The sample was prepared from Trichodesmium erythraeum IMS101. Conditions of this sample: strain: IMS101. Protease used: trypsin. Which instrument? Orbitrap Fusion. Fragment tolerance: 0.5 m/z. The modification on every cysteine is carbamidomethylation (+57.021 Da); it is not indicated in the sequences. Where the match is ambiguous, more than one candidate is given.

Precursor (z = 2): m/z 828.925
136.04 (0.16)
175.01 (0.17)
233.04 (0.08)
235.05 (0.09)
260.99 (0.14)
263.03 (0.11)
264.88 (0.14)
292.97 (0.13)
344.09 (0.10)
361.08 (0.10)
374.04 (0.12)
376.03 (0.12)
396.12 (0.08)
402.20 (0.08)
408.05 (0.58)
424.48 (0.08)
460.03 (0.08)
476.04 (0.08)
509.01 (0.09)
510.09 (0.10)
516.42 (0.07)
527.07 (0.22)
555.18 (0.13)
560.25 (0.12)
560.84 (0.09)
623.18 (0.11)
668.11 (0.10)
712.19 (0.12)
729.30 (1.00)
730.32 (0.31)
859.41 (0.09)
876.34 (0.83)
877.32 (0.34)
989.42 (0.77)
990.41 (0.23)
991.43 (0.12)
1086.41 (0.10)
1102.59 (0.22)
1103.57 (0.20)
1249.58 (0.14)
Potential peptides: {"YEDFLLFPLSAWR": "99%"}
Explained intensity: 72% | Cleavages seen: 8 of 12 | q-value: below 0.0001 | From protein: Creatininase (Tery_0217, Q119W8) | Residues: 141-153 | Precursor neutral mass: 1655.835 Da
Explained peaks: 175.01 is y1, 264.88 is a2, 292.97 is b2, 344.09 is y2-NH3, 361.08 is y2, 408.05 is b3, 527.07 is a4, 555.18 is b4, 668.11 is b5, 712.19 is y6-NH3, 729.30 is y6, 730.32 is y6 iso1, 859.41 is y7-NH3, 876.34 is y7, 877.32 is y7 iso1, 989.42 is y8, 990.41 is y8 iso1, 1102.59 is y9, 1249.58 is y10